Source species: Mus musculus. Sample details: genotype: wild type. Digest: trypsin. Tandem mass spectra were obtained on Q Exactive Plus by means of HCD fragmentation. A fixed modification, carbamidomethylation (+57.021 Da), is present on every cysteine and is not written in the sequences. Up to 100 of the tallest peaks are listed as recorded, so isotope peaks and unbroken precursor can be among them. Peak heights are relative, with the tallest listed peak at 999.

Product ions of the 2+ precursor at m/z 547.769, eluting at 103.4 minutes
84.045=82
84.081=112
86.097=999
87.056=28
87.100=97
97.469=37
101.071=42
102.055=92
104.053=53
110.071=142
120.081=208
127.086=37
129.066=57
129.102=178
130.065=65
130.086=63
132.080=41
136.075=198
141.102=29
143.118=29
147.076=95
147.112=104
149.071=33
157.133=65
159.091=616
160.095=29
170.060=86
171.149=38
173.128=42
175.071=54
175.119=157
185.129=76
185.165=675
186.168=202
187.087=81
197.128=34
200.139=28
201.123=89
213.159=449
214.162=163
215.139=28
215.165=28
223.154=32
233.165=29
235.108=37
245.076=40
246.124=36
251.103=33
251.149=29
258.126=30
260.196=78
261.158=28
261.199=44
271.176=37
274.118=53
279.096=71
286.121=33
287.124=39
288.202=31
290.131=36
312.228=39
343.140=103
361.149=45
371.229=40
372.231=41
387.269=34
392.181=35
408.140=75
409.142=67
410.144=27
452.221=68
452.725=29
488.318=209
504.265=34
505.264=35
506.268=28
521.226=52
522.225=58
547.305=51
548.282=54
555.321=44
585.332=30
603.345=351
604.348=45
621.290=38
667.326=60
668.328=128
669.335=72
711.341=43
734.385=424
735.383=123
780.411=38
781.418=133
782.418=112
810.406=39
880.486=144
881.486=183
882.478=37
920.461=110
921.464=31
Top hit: SSWMDTVIR
Posterior probability: 0.99
Alternative assignments: none close
PTMs: none | Molecular formula: C47H75N13O15S | Matched intensity: 39% | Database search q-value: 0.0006 | Protein match: Dihydrolipoyllysine-residue acetyltransferase component of pyruvate dehydrogenase complex, mitochondrial (Dlat, Q8BMF4) | Protein's organism: Mus musculus | Observed mass: 1093.523 Da | Peptide ends: one end was not made by the enzyme | Order taken from the database: none
Ion assignments:
| m/z | ion |
|---|---|
| 86.10 | imm L/I |
| 87.10 | imm L/I+i |
| 104.05 | imm M |
| 147.08 | a2 |
| 159.09 | imm W |
| 160.10 | imm W+i |
| 175.07 | b2 |
| 175.12 | y1 |
| 271.18 | y2-NH3 |
| 288.20 | y2 |
| 343.14 | b3-H2O |
| 361.15 | b3 |
| 387.27 | y3 |
| 452.22 | y7-NH3^2 |
| 452.73 | y7-NH3^2+i |
| 488.32 | y4 |
| 585.33 | y5-H2O |
| 603.35 | y5 |
| 604.35 | y5+i |
| 734.39 | y6 |
| 735.38 | y6+i |
| 920.46 | y7 |
| 921.46 | y7+i |